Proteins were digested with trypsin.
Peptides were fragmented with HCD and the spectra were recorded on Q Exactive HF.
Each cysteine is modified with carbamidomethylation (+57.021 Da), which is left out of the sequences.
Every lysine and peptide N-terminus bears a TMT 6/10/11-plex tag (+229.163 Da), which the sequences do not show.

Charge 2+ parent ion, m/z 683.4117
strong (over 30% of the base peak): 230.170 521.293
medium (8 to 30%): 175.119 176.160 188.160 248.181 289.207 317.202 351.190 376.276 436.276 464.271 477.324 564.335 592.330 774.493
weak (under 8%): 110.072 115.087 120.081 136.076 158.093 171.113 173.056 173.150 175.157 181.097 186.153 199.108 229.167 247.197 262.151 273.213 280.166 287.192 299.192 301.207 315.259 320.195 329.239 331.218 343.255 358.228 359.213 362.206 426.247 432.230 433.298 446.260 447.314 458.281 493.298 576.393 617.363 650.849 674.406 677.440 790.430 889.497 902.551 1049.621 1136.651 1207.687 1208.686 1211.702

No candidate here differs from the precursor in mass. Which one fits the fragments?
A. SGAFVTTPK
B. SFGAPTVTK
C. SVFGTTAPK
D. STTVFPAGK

Select B (SFGAPTVTK). Per candidate, the matched b and y ions number 5 for A, 13 for B, 3 for C and 4 for D.

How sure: 99%
Labelled peaks: 376.276 = y1, 477.324 = y2, 576.393 = y3, 677.440 = y4, 774.493 = y5, 902.551 = y7, 1049.621 = y8, 317.202 = b1, 464.271 = b2, 521.293 = b3, 592.330 = b4, 790.430 = b6, 889.497 = b7, 446.260 = b2-H2O, 289.207 = a1, 436.276 = a2, 493.298 = a3, 564.335 = a4, 674.406 = parent-H2O++, 171.113 = int PT-CO, 181.097 = int PT-H2O, 199.108 = int PT, 120.081 = immonium F, 230.170 = cleaved tag